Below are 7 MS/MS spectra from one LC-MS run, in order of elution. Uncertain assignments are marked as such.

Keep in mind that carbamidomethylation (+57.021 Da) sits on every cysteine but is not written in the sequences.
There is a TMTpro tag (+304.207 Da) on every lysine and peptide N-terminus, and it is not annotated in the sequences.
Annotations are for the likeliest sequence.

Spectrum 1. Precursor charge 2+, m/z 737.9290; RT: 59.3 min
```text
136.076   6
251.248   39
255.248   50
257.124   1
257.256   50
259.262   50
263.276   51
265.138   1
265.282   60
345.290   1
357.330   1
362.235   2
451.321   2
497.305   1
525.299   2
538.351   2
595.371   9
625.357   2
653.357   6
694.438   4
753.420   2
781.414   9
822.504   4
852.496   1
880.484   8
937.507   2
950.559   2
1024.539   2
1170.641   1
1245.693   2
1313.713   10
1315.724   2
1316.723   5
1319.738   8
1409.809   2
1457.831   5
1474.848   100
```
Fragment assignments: 136.076: imm. Y, 362.235: b1, 451.321: y1, 497.305: a2, 525.299: b2, 538.351: y2, 595.371: y3, 625.357: a3, 653.357: b3, 694.438: y4, 753.420: a4, 781.414: b4, 822.504: y5, 880.484: b5, 937.507: b6, 950.559: y6, 1024.539: b7, 1474.848: precursor
Match: GYQQVGSK (confidence 90%)
Chemical formula: C53[13C]14H109N13[15N]4O19; Protein match: protein disulfide-isomerase (Creld1, G3GX32); Neutral mass: 1473.843 Da

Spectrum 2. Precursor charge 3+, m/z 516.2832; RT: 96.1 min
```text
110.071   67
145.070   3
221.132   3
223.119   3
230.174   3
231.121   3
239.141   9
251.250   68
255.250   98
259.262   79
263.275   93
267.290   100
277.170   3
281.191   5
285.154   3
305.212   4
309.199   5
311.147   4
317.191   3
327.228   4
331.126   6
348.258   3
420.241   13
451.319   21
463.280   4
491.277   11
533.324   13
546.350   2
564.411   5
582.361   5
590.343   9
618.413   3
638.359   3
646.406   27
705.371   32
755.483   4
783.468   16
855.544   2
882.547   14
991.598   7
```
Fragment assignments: 305.212: cleaved tag, 420.241: b1, 451.319: y1, 463.280: a2, 491.277: b2, 582.361: y2, 590.343: b3, 705.371: b4
Match: DAVDLM[Oxidation]MK (confidence 90%)
Chemical formula: C54[13C]14H117N11[15N]4O20S2; Neutral mass: 1545.828 Da

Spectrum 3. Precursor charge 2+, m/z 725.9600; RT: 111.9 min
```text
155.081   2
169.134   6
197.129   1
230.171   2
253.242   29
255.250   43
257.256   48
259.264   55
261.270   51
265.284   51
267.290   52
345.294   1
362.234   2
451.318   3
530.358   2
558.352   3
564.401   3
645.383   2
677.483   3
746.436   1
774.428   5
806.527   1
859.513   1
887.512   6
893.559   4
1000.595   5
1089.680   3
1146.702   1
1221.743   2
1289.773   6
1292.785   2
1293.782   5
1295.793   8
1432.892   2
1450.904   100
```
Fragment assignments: 362.234: b1, 451.318: y1, 530.358: a3, 558.352: b3, 564.401: y2, 645.383: b4, 677.483: y3, 746.436: a5, 774.428: b5, 806.527: y4, 859.513: a6, 887.512: b6, 893.559: y5, 1000.595: b7, 1089.680: y7, 1450.904: precursor
Match: GPVSELLK (confidence 90%)
Chemical formula: C54[13C]14H117N11[15N]4O18; Protein match: Cathepsin D (Ctsd, G3I4W7); Neutral mass: 1449.905 Da

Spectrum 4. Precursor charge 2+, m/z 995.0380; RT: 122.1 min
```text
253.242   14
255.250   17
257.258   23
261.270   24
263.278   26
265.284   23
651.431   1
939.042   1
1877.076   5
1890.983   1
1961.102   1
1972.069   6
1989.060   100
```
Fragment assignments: 651.431: y3, 1989.060: precursor
Match: CGNDIMTLELSK (confidence 60%); none of these (confidence 40%)
Neutral mass: 1988.061 Da

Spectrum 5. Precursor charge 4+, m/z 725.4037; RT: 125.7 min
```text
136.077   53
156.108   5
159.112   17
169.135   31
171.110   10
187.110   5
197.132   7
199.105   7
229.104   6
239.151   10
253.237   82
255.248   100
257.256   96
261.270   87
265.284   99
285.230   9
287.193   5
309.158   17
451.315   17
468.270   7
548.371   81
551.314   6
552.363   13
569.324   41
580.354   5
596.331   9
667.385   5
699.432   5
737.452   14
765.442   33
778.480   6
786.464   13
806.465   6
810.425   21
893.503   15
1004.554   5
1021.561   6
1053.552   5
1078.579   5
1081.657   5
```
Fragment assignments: 136.077: imm. Y, 451.315: y1, 468.270: b1, 548.371: y2, 551.314: b2-H2O, 569.324: b2, 737.452: a4, 765.442: b4, 893.503: b5, 1004.554: y7, 1021.561: b6, 1078.579: b7
Match: YTPVQQGPVGISVTYGGDNIPK (confidence 90%)
Chemical formula: C119[13C]14H210N28[15N]4O39; Neutral mass: 2897.586 Da

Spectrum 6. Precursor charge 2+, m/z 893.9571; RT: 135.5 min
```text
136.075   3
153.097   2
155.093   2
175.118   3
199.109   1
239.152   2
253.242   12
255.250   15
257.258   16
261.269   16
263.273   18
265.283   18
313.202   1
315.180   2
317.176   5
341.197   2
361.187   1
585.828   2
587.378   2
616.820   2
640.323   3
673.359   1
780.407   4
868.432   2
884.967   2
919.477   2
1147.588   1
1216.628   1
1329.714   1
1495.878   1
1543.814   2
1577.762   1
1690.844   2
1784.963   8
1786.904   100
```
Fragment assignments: 136.075: imm. Y, 175.118: y1, 640.323: b3, 868.432: b5, 919.477: y8, 1147.588: y10, 1786.904: precursor
Match: GYDLDAAWPTFAR (confidence 90%)
Chemical formula: C77[13C]7H120N18[15N]2O23; Neutral mass: 1785.900 Da

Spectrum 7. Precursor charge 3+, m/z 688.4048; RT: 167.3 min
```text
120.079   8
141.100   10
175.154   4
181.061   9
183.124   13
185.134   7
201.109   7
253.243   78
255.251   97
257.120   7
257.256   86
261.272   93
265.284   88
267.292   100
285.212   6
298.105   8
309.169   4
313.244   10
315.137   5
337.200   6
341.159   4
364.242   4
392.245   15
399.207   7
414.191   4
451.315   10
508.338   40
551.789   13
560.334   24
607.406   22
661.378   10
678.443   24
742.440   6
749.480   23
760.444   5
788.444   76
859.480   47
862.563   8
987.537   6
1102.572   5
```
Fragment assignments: 392.245: b1, 451.315: y1, 508.338: y2, 560.334: b3, 607.406: y3, 678.443: y4, 749.480: y5, 760.444: a5, 788.444: b5, 859.480: b6, 862.563: y6, 987.537: b7, 1102.572: b8
Match: SPAEVAQDVLAAVGK (confidence 99%)
Chemical formula: C79[13C]14H157N19[15N]4O28; Neutral mass: 2062.193 Da

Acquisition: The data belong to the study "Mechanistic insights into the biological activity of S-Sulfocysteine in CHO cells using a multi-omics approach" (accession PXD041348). Source organism: Cricetulus griseus. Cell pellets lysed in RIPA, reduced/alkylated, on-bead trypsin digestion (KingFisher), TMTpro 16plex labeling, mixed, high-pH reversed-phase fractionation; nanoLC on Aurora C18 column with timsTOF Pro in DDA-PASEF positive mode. Recorded for this sample: run type: fraction series; strain: CHO-K1 GS; material: cells; extract: tryptic peptides, high pH reversed-phase fraction; fraction: fraction 3. Peptides were produced with trypsin as the protease. Source instrument: timsTOF Pro.